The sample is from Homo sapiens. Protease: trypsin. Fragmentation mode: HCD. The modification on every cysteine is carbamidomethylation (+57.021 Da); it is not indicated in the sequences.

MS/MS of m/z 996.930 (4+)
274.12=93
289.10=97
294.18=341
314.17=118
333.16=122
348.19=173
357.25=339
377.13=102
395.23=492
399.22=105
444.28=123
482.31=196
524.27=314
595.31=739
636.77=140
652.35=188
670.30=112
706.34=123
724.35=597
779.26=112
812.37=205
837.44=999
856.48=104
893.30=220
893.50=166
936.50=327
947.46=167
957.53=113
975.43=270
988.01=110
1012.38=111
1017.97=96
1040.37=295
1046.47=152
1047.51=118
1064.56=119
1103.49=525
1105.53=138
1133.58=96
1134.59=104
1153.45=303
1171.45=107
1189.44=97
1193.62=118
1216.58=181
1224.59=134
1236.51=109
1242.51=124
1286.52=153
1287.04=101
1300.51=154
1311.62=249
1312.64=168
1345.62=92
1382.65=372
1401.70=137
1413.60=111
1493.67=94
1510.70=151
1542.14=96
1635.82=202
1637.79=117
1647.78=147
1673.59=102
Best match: IFSCSFCHNFLCEDDQFEHQASCQVLEAETFK via the M+1 peak
Posterior probability: 80%
Not ruled out: IFSCSFCHNFLCEDDQ(deam)FEHQASCQVLEAETFK, probability 10%
The extra dalton could be deamidation or an isotope peak.
From protein: Zinc finger protein 330 (ZNF330, Q9Y3S2)
Precursor neutral mass: 3983.691 Da (M+1 peak)
Peak labels, assuming the first:
int(LC) 274.12
int(CQ) 289.10
y2 294.18
int(LEA) 314.17
b3 348.19
y3 395.23
y4 524.27
y5 595.31
y6-18 706.34
y6 724.35
y7 837.44
y8 936.50
y17-17(2+) 1017.97
y9 1064.56
b9 1153.45
y10 1224.59
b10 1300.51
y11 1311.62
y12 1382.65
b11 1413.60
y13 1510.70
y14 1647.78